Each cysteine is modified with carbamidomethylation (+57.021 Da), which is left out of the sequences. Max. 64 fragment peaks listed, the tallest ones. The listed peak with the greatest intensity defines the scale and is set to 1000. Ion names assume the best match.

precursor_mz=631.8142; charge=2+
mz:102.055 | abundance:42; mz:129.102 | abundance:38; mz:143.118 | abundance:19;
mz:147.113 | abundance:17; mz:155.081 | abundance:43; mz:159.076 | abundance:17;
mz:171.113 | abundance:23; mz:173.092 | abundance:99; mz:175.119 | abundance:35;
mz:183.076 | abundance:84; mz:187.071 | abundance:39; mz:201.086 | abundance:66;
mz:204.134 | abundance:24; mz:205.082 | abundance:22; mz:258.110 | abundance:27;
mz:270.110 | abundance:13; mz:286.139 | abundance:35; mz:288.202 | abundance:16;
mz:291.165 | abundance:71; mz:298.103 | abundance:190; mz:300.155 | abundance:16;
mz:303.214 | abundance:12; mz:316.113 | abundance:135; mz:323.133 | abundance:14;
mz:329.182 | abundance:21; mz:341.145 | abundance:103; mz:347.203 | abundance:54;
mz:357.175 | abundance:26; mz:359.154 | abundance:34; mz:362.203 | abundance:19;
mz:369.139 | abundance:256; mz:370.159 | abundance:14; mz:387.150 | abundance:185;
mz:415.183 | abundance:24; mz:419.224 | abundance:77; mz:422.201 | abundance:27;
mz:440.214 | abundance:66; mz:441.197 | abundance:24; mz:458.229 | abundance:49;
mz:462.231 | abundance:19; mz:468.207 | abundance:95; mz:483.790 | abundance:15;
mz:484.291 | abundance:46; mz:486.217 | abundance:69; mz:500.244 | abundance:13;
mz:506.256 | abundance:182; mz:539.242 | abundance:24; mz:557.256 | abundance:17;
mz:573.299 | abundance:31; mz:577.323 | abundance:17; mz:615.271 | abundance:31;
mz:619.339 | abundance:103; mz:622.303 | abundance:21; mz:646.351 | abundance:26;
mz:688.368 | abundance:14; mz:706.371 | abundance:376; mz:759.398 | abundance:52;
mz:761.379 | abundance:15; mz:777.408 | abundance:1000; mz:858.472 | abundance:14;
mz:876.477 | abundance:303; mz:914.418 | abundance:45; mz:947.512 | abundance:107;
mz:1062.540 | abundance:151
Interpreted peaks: y9 at 777.408, y8 at 706.371, y10 at 876.477, b4-H2O at 369.139, b3-H2O at 298.103, b4 at 387.150, y6 at 506.256, y12 at 1062.540, b3 at 316.113, y11 at 947.512, y7 at 619.339, a2 at 173.092, b5-H2O at 468.207, b2-H2O at 183.076, y5 at 419.224, y3 at 291.165, b5 at 486.217, b2 at 201.086, y9-H2O at 759.398, a1 at 102.055, internal-AD at 187.071, y1-H2O at 129.102, internal-DAV at 286.139, a4 at 359.154, internal-ADA at 258.110, internal-ADAV at 357.175, b6-H2O at 539.242, y2 at 204.134, internal-AV at 171.113, internal-AVAS at 329.182, y4 at 362.203, internal-AV-CO at 143.118, y1 at 147.113, b6 at 557.256, internal-AS at 159.076, y10-H2O at 858.472
Best hit: EADAVASISGASGK
Estimated confidence: secure
Modified residues: none; Molecular formula: C51H87N15O22; Calculated monoisotopic mass: 1261.6150 Da; Precursor error: -0.9 ppm; Cleavages seen: 12 of 13; Residues the ladder does not order: E1-A2

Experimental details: enzyme=trypsin. Instrument used: Orbitrap Exploris 480. Fragmentation used: HCD.